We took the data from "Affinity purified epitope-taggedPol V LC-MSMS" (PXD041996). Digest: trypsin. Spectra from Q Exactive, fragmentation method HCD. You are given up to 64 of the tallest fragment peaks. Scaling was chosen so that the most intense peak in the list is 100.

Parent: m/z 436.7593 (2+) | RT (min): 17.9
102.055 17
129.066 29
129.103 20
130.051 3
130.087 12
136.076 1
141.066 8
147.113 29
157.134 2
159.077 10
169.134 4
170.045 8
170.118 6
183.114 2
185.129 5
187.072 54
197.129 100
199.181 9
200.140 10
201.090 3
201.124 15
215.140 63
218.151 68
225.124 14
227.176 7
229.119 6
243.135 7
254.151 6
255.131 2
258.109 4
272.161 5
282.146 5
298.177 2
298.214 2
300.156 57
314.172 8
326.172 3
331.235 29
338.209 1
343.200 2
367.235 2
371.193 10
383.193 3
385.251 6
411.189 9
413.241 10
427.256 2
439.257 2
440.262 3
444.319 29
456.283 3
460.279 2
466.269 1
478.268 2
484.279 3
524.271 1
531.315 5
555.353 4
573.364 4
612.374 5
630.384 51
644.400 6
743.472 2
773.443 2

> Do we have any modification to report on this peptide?
Negative.

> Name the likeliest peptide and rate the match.
#1 EIGELIAK: 99%

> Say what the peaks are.
ion	m/z
a1	102.06
y1-H2O	129.10
y1-NH3	130.09
y1	147.11
int(IA-CO)	157.13
int(GE-CO)	159.08
int(IA)	185.13
int(GE)	187.07
int(LI-CO)	199.18
y2-H2O	200.14
y2-NH3	201.12
a2	215.14
y2	218.15
b2-H2O	225.12
int(LI)	227.18
b2	243.14
a3	272.16
b3-H2O	282.15
int(LIA)	298.21
b3	300.16
y3	331.24
b4-H2O	411.19
int(IGEL)	413.24
int(ELIA)	427.26
y4	444.32
b5-H2O	524.27
y5-H2O	555.35
y5	573.36
y6-H2O	612.37
y6	630.38
y7	743.47